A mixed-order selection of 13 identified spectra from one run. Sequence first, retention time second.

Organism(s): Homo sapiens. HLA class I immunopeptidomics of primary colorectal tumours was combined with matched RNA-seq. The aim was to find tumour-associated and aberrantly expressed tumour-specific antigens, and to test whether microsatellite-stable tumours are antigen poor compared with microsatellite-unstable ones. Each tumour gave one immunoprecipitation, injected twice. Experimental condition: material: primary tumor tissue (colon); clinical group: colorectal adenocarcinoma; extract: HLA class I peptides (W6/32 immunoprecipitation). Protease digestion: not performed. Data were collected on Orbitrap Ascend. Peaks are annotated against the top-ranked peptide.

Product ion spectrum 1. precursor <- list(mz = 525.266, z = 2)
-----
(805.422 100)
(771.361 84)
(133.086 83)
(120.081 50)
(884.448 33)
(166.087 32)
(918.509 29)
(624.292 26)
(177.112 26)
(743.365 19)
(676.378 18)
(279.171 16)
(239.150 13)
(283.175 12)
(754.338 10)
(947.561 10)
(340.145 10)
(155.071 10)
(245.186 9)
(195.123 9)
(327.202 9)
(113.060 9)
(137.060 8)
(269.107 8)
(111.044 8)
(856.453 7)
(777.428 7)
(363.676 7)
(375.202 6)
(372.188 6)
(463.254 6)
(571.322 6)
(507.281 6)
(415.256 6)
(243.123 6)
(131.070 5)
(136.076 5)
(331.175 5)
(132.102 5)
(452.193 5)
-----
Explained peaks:
771.361	b7
120.081	imm(F)
884.448	b8
166.087	y1
624.292	b6
743.365	a7
279.171	y2
754.338	b7-17
340.145	b3
269.107	b2
856.453	a8
Proposed peptide: MHAINGFLF (prob. 99%)
Eluted at 105.5 min

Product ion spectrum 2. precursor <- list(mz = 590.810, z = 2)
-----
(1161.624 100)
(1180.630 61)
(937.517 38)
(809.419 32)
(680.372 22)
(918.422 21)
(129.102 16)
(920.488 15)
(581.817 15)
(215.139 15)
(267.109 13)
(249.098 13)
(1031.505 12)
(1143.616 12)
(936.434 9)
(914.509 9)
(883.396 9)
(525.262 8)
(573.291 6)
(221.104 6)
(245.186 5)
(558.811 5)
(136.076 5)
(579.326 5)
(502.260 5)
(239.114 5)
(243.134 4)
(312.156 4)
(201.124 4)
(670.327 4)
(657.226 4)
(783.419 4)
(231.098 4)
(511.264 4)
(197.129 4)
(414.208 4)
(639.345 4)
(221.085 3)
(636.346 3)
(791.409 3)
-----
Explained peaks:
918.422	b7-18
267.109	b2
249.098	b2-18
1031.505	b8-18
936.434	b7
914.509	y7
525.262	b8(2+)
245.186	y2
239.114	a2
670.327	b5
639.345	y5
Proposed peptide: EHFKQHELL (prob. 99%)
Eluted at 41.3 min

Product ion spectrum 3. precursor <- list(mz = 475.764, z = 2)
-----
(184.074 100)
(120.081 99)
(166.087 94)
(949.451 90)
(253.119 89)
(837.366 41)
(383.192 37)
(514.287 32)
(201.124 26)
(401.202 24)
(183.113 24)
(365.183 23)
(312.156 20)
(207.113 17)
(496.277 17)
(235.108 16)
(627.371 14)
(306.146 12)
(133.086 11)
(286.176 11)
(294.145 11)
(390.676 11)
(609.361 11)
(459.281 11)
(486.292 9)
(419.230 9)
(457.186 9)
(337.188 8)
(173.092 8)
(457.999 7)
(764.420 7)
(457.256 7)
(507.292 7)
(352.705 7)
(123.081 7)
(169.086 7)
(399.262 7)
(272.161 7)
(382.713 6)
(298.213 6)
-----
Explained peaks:
120.081	imm(F)
166.087	y1
253.119	y2
383.192	b4-18
514.287	b5
201.124	a2
401.202	b4
312.156	b3-18
496.277	b5-18
235.108	y2-18
627.371	b6
306.146	y3-18
286.176	internal TAI
609.361	b6-18
486.292	a5
419.230	y4-18
173.092	internal TA
399.262	internal TAII
272.161	internal VTA
298.213	internal AII
Proposed peptide: EVTAIIASF (prob. 99%)
Eluted at 105.2 min

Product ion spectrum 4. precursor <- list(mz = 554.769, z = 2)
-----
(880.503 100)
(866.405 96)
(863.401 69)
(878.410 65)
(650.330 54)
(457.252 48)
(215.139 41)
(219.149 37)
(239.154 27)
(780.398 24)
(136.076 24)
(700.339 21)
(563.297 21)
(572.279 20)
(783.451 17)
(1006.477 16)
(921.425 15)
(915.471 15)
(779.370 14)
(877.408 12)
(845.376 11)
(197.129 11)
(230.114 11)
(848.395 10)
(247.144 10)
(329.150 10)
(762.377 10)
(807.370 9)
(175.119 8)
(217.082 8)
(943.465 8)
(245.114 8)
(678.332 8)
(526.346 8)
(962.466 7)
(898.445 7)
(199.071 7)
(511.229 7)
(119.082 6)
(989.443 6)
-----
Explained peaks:
866.405	y8
650.330	y6
215.139	a2
563.297	y5
779.370	y7
848.395	y8-18
175.119	y1
962.466	y9-17
Proposed peptide: EISESGMTVR (prob. 99%)
Probable co-eluting peptide: FVYQDPQGR (2+, m/z 555.27): b2 247.144, y4 457.252, y5 572.279, y6 700.339, y7 863.401, b7 878.410
Eluted at 40.7 min

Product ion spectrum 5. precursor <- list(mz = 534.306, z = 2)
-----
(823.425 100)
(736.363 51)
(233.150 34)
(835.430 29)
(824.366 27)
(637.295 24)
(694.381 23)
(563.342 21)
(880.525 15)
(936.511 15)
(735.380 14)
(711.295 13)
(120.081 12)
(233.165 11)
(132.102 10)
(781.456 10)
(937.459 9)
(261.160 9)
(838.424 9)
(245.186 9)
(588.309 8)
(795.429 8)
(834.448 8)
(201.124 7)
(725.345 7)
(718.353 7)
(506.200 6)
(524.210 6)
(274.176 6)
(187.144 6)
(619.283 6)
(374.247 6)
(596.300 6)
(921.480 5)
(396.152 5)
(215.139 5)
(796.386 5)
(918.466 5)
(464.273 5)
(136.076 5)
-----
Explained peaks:
823.425	b7
694.381	b6
563.342	b5
936.511	b8
132.102	y1
245.186	y2
795.429	a7
464.273	b4
Proposed peptide: RHAVVMELI (prob. 99%)
Probable co-eluting peptide: EHEQLVVTL (2+, m/z 534.29): y2 233.150, b3 396.152, b4 524.210, b5 637.295, b6 736.363, b7 835.430
Eluted at 76.9 min

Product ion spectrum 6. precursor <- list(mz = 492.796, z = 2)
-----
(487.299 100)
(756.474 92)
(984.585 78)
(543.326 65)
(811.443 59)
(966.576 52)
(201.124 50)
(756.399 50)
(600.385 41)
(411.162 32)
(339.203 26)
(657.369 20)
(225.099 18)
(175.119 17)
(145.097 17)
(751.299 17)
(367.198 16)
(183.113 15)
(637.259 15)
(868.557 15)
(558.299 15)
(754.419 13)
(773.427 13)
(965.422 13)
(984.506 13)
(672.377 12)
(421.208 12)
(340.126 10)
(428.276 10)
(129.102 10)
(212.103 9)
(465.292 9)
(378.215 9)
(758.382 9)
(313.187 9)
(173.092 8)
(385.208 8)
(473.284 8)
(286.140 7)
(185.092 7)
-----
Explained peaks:
487.299	y4
756.474	y7
984.585	precursor
201.124	a2
600.385	y5
175.119	y1
367.198	b4-18
428.276	y8(2+)
313.187	internal PSK
385.208	b4
286.140	b3
Proposed peptide: EVGVIPSKR (prob. 99%)
Probable co-eluting peptide: SHDAPENTL (2+, m/z 492.23): b2 225.099, b3 340.126, b4 411.162, b6 637.259, b7 751.299
Eluted at 29.3 min

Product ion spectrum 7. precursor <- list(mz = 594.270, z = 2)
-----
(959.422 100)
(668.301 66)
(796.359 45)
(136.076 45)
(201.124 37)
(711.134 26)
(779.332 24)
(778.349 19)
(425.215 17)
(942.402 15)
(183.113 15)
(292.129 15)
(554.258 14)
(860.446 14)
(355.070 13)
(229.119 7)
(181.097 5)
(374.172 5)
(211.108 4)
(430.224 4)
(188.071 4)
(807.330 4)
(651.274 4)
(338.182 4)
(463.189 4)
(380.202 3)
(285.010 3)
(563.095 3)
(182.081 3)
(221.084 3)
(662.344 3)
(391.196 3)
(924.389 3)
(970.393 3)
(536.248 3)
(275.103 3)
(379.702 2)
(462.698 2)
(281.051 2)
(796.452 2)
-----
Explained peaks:
959.422	y7
668.301	y5
796.359	y6
136.076	imm(Y)
201.124	a2
779.332	y6-17
778.349	y6-18
425.215	y3
942.402	y7-17
292.129	internal YQ
554.258	y4
229.119	b2
374.172	b3-18
211.108	b2-18
651.274	y5-17
338.182	y2
182.081	y1
391.196	internal VYQ
536.248	y4-18
Proposed peptide: EVYQNESRY (prob. 99%)
Eluted at 33.5 min

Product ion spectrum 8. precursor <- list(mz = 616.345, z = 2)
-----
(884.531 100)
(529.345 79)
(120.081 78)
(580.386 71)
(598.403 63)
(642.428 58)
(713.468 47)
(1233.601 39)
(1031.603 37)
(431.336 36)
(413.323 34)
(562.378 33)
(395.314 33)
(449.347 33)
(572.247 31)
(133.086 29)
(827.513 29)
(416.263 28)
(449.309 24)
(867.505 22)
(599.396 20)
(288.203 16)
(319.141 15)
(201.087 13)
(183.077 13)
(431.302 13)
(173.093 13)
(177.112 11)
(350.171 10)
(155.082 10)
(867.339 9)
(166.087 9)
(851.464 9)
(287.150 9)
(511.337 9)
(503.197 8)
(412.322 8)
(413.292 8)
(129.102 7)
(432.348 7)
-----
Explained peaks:
884.531	y8
529.345	y4
120.081	imm(F)
642.428	y5
713.468	y6
1031.603	y9
572.247	b6-18
827.513	y7
416.263	y3
867.505	y8-17
288.203	y2
319.141	internal FGN
201.087	b2
183.077	b2-18
173.093	a2
511.337	y4-18
Proposed peptide: EAFGNALLQRL (prob. 99%)
Eluted at 104.4 min

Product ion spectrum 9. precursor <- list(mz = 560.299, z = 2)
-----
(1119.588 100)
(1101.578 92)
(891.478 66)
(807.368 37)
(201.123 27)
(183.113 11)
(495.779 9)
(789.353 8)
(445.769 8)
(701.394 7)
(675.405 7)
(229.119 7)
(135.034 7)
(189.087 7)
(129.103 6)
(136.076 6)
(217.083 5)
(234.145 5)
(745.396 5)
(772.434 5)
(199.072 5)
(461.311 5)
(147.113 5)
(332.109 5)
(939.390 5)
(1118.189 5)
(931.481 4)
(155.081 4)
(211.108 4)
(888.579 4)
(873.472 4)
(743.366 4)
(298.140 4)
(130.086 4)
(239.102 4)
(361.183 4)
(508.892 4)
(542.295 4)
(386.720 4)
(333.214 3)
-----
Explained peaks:
1119.588	precursor
891.478	y8
201.123	a2
495.779	y9(2+)
675.405	y6
229.119	b2
129.103	y1-18
234.145	y2
461.311	y4
147.113	y1
332.109	internal SED
211.108	b2-18
873.472	y8-18
298.140	b3-18
130.086	y1-17
333.214	y3
Proposed peptide: EVSEDVKVSK (prob. 99%)
Eluted at 23.1 min

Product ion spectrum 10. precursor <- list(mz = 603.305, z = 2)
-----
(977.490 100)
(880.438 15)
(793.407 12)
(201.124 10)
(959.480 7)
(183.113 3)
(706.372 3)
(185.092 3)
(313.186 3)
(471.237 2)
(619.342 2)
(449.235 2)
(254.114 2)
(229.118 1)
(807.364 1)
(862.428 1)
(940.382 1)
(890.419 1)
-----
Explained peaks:
977.490	y10
880.438	y9
793.407	y8
201.124	a2
959.480	y10-18
706.372	y7
185.092	internal PS
619.342	y6
449.235	y4
229.118	b2
862.428	y9-18
Proposed peptide: EVPSSSGINSTK (prob. 99%)
Eluted at 25.2 min

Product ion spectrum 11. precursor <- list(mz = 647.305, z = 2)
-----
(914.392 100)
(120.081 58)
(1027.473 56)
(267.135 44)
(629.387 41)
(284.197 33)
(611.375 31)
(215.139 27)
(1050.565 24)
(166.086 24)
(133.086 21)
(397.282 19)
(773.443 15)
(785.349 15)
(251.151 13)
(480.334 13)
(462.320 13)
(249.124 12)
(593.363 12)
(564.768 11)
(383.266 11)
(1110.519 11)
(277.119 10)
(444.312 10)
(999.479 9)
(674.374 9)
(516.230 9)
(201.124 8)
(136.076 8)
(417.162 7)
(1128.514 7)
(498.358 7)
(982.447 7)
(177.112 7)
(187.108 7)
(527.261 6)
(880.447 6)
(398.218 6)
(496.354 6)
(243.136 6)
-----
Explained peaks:
914.392	b7
120.081	imm(F)
1027.473	b8
267.135	y2
215.139	internal IT
166.086	y1
785.349	b6
251.151	b2
249.124	y2-18
564.768	b9(2+)
1110.519	b9-18
277.119	internal FE
999.479	a8
1128.514	b9
527.261	b4
398.218	b3
243.136	internal EI
Proposed peptide: LHFEEEEITF (prob. 99%)
Eluted at 97.5 min

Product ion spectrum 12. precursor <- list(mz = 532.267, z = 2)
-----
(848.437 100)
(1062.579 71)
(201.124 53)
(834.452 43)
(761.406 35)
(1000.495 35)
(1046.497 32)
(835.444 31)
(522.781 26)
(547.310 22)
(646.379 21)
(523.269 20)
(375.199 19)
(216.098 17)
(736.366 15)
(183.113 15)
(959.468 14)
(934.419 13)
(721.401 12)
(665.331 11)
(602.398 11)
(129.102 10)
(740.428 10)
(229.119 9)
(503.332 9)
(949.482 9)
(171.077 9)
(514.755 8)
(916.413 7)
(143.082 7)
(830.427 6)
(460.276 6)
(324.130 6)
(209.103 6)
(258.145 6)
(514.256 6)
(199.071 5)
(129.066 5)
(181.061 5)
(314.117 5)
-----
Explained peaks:
848.437	y8
761.406	y7
547.310	y5
646.379	y6
216.098	b2
129.102	y1-18
949.482	y9
830.427	y8-18
460.276	y4
258.145	y2-18
199.071	b2-17
Proposed peptide: NTSDVSAIEK (prob. 99%)
Eluted at 28.7 min

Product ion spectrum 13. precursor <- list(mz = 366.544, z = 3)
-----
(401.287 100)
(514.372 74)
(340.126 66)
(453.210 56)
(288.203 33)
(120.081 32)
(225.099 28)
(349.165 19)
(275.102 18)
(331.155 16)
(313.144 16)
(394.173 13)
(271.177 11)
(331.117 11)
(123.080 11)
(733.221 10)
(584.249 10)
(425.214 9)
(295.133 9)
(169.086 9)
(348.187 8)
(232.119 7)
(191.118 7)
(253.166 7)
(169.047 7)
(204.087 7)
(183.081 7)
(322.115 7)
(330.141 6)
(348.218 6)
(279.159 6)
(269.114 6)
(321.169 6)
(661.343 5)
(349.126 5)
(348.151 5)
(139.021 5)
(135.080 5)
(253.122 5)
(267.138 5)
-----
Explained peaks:
401.287	y3
514.372	y4
340.126	b3
453.210	b4
288.203	y2
225.099	b2
271.177	y2-17
584.249	b5
425.214	a4
322.115	b3-18
Proposed peptide: SHDLMLLRL (prob. 99%)
Eluted at 94.7 min